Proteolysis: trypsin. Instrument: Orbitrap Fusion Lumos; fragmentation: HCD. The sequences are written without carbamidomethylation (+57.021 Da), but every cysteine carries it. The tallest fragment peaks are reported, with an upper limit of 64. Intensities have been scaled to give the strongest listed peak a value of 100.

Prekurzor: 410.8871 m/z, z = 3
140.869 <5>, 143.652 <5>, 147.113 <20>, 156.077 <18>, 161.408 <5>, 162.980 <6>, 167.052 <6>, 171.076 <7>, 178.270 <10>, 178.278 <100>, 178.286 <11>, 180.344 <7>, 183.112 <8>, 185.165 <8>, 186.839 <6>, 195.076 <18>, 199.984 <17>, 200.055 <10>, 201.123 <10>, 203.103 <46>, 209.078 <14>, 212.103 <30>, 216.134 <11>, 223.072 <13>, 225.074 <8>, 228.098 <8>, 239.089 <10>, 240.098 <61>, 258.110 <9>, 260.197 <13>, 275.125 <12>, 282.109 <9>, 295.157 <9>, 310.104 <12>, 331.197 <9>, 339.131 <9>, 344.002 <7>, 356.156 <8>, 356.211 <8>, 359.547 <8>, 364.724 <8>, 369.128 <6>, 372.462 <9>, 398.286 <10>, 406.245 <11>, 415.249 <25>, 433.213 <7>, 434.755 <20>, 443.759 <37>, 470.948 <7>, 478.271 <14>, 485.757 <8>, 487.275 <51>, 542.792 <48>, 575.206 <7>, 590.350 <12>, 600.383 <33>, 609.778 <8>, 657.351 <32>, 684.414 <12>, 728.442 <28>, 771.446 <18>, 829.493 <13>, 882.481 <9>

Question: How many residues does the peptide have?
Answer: 11 residues in total.

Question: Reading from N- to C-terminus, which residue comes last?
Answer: Serine (S)

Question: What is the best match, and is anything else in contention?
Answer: EQSGTQIRKPS
P(correct): 99%

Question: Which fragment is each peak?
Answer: 203.103: y2+, 240.098: b2-H2O+, 258.110: b2+, 331.197: y3+, 356.211: y6-NH3++, 364.724: y6++, 398.286: internal IRK, 406.245: y7-H2O++, 415.249: y7++, 434.755: y8-H2O++, 443.759: y8++, 478.271: y9-H2O++, 487.275: y9++, 542.792: y10-NH3++, 600.383: y5+, 728.442: y6+, 829.493: y7+

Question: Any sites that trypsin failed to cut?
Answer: The chain stayed uncut after R8, which makes 1.

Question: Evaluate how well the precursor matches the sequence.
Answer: The expected m/z is 410.8861, making the error +2.5 ppm.

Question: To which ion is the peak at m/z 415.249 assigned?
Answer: The m/z 415.249 peak is y7++, meaning the last 7 residues (TQIRKPS), charge 2+.

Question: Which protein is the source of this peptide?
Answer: Nuclease EXOG, mitochondrial (EXOG, Q9Y2C4, Homo sapiens), residues 358 to 368.